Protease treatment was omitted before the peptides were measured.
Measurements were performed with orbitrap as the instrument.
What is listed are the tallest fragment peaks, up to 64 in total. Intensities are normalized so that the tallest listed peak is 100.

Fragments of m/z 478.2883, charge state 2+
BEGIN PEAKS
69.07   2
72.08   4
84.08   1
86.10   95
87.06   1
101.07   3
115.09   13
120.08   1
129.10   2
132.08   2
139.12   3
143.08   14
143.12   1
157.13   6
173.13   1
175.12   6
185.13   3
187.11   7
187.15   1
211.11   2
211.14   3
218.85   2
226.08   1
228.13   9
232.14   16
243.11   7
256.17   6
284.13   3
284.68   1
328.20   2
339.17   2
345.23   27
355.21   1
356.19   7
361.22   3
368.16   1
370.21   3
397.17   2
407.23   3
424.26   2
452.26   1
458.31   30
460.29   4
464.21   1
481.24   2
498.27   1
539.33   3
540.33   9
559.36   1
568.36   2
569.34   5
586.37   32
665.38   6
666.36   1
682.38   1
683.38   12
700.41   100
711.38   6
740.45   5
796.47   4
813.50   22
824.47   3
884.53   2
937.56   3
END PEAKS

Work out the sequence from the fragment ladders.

For precursor m/z 478.2883 and charge 2+: neutral mass 954.562 Da.

y ladder (C-terminus first), start = water + proton (19.018):
y1 175.12: +156.10 = R
y2 232.14: +57.02 = G
y3 345.23: +113.09 = L/I
y4 458.31: +113.08 = L/I
y5 586.37: +128.06 = Q
y6 700.41: +114.04 = N
y7 813.50: +113.09 = L/I
y8 884.53: +71.03 = A
Remaining mass between the last y ion and MH+: 71.04 = A

The b-ion series, read from the N-terminus, with a start of 1.007 (one proton):
b2 143.08: +142.07 = possibly A + A
b3 256.17: +113.09 = L/I
b4 370.21: +114.04 = N
b5 498.27: +128.06 = Q

The peptide matched here is AAINQILGR; its mass is calculated as 954.561 Da. Telling L from I takes more than these masses.

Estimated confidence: 99%
Labelled peaks: 86.10 (imm. L/I), 87.06 (imm. N), 101.07 (imm. Q), 115.09 (a2+), 143.08 (b2+), 157.13 (internal-AI-CO), 175.12 (y1+), 185.13 (internal-AI), 228.13 (internal-IN), 232.14 (y2+), 243.11 (internal-NQ), 256.17 (b3+), 328.20 (y3-NH3+), 345.23 (y3+), 356.19 (internal-INQ), 370.21 (b4+), 458.31 (y4+), 481.24 (b5-NH3+), 498.27 (b5+), 569.34 (y5-NH3+), 586.37 (y5+), 683.38 (y6-NH3+), 700.41 (y6+), 796.47 (y7-NH3+), 813.50 (y7+), 884.53 (y8+)